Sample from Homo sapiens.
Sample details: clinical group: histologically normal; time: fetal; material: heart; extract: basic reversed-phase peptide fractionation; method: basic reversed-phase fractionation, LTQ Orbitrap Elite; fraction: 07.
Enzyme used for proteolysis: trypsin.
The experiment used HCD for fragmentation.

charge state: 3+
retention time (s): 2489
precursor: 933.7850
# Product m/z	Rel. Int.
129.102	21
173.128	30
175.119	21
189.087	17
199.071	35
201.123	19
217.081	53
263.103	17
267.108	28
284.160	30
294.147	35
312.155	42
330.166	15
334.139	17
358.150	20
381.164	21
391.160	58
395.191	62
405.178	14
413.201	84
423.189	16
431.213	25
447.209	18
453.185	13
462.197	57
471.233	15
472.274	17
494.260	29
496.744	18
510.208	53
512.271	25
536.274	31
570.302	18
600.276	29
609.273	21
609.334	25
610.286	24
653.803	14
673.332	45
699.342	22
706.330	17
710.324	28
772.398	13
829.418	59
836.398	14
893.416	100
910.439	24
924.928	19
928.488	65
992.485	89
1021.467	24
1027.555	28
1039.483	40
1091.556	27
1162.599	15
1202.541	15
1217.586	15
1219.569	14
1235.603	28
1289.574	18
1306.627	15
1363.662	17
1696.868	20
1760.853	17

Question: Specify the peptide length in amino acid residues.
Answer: Residues: 26.

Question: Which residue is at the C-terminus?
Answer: It is lysine (K).

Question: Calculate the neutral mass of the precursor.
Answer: Multiplying (m/z − 1.00728) by 3 gives a neutral mass of 2798.333 Da.

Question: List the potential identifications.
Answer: ESITVGWHEPVSNGGSAVVGYHLEM[Oxidation]K [0.99]

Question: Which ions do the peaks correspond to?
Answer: 893.416 [y7], 992.485 [y8], 413.201 [b4-H2O], 928.488 [y8-CH4SO], 829.418 [y7-CH4SO], 510.208 [GWHE internal], 217.081 [b2], 673.332 [y5], 312.155 [b3-H2O], 1039.483 [b9], 199.071 [b2-H2O], 294.147 [y2], 536.274 [y4], 173.128 [SI-CO internal], 284.160 [PVS internal], 710.324 [b13-NH3^2], 1027.555 [y9-CH4SO], 1235.603 [b11], 267.108 [HE internal], 1091.556 [y9], 512.271 [b5-H2O], 609.334 [y5-CH4SO], 431.213 [b4], 1021.467 [b9-H2O], 910.439 [b8], 381.164 [GWH internal], 129.102 [y1-H2O], 358.150 [GYH internal], 1696.868 [y17-CH4SO], 201.123 [SI internal], 447.209 [y7^2], 496.744 [y8^2], 1363.662 [y13], 1760.853 [y17], 189.087 [a2], 472.274 [y4-CH4SO], 423.189 [y3], 1306.627 [y12], 330.166 [b3], 471.233 [GYHL internal], 1162.599 [y10], 1217.586 [b11-H2O], 836.398 [y6], 405.178 [y3-H2O], 453.185 [WHE internal], 772.398 [y6-CH4SO]

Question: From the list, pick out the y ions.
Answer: y2, y3, y4, y5, y6, y7, y8, y9, y10, y12, y13 and y17.

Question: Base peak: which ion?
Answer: m/z 893.416 is y7: the last 7 residues (GYHLEMK), charge 1+.